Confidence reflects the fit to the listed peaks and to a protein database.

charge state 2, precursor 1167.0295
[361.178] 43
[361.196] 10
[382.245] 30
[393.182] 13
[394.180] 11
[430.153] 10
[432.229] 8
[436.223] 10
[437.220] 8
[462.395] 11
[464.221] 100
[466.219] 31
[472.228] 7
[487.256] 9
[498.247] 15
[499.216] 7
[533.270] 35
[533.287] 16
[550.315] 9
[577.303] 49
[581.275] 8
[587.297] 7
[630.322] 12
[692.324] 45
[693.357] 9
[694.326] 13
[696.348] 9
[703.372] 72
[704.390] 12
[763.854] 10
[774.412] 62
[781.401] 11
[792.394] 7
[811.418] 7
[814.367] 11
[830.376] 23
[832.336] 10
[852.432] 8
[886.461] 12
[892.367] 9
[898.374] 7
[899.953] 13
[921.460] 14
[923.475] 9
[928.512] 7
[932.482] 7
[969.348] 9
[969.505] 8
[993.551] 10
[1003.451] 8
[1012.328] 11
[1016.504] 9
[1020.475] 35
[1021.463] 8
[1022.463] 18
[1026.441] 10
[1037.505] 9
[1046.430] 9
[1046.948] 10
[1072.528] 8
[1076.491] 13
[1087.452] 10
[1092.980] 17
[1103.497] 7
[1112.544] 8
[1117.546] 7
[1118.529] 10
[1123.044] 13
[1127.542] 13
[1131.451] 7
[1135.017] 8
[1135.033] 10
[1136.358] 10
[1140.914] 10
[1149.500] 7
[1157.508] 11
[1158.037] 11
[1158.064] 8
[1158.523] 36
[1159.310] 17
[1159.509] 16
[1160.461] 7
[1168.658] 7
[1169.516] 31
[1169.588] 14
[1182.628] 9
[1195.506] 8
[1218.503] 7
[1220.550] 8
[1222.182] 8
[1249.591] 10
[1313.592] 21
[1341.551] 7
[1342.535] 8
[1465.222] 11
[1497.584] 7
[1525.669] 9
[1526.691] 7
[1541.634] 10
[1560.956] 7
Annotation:
361.178 → y3 +DAR
533.270 → y5 +TA
703.372 → y7 +GL
774.412 → y8 +A
1313.592 → y12
1526.691 → y14 +NV
763.854 → y14++
1046.430 → y19++
393.182 → b3 +KIC[Trioxidation]
464.221 → b4 +A
577.303 → b5 +L
692.324 → b6 +D
1020.475 → b9 +DNV
1341.551 → b11 +C[Propionamide]M[Oxidation]
1249.591 → y12-CH4SO
1003.451 → b9-NH3
1541.634 → b13-H2O
436.223 → a4
1135.033 → parent-CH4SO++
1158.037 → parent-H2O++
1158.523 → parent-NH3++
Peptide: KIC[Trioxidation]ALDDNVC[Propionamide]M[Oxidation]AFAGLTADAR
Probability correct: 0.70
Could also be: anything else (prob. 0.30)

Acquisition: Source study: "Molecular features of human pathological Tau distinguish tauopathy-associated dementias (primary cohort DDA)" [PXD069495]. The sample derives from Homo sapiens. Sample conditions: material: cerebral cortex; clinical group: chronic traumatic encephalopathy; extract: sarkosyl-insoluble fraction. The digestion used trypsin. Instrument: timsTOF Pro.